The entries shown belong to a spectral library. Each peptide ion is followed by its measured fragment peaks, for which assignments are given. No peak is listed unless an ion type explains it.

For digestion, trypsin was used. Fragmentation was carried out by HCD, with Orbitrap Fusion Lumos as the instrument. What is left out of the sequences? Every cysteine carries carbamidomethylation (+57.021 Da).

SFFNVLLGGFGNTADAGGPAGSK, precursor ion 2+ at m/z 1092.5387
207.111	256	a2
214.117	132	int. NV
235.106	266	b2
262.117	340	int. FN
291.165	174	y3
327.201	106	int. NVL
361.186	226	int. FNV
382.175	153	b3
409.185	125	int. FFN
459.254	330	y5
478.207	133	b4-H2O
496.217	279	b4
516.276	373	y6
567.290	102	a5
573.297	605	y7
577.275	165	b5-H2O
578.260	213	b5-NH3
595.286	376	b5
644.334	672	y8
691.346	106	b6-NH3
708.370	107	b6
759.361	324	y9
830.399	169	y10
931.445	194	y11
1045.488	112	y12
1102.510	380	y13
1249.578	174	y14
1306.599	297	y15
1345.612	131	y16-H2O
1363.621	999	y16
1459.690	71	y17-NH3
1476.707	414	y17
1589.789	303	y18
Match confidence: 99%

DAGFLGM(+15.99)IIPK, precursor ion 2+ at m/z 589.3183
120.081	817	F immonium
129.102	390	y1-H2O
130.086	114	y1-NH3
147.113	239	y1
159.076	531	a2
187.071	529	b2
226.155	131	y2-H2O
244.093	607	b3
244.166	999	y2
318.148	243	int. LGM(+15.99)
363.166	203	a4
391.161	143	b4
431.232	260	int. LGM(+15.99)I
674.391	325	y6
787.474	205	y7
Match confidence: 99%

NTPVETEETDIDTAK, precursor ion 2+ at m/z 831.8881
147.112	218	y1
188.102	464	a2
201.122	181	y2-NH3
216.097	350	b2
218.149	146	y2
319.196	318	y3
326.170	446	int. PVE
330.165	159	int. VET
427.217	146	int. TPVE
434.222	361	y4
547.306	393	y5
662.333	147	y6
763.380	361	y7
892.422	292	y8
1021.463	356	y9
1122.509	726	y10
1233.541	278	y11-H2O
1251.551	999	y11
1350.620	266	y12
1447.670	386	y13
Match confidence: 99%

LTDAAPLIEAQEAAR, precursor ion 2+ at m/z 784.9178
175.118	36	y1
183.148	64	int. PL-CO
187.070	27	int. DA
187.143	36	a2
197.128	21	b2-H2O
211.143	79	int. PL
215.138	65	b2
217.081	25	int. TD
243.133	40	int. IE
258.107	48	int. QE
270.107	17	int. TDA-H2O
288.118	107	int. TDA
312.154	48	b3-H2O
317.192	25	y3
324.227	18	int. PLI
330.165	83	b3
356.217	35	int. LIE
359.155	94	int. TDAA
373.207	22	a4
401.201	64	b4
444.243	34	a5
454.228	29	b5-H2O
472.238	31	b5
549.299	57	y10 2+
574.292	20	y5
645.329	89	y6
774.371	154	y7
887.454	146	y8
1000.537	63	y9
1097.590	999	y10
1168.626	101	y11
1239.663	37	y12
1354.687	50	y13
Match confidence: 99%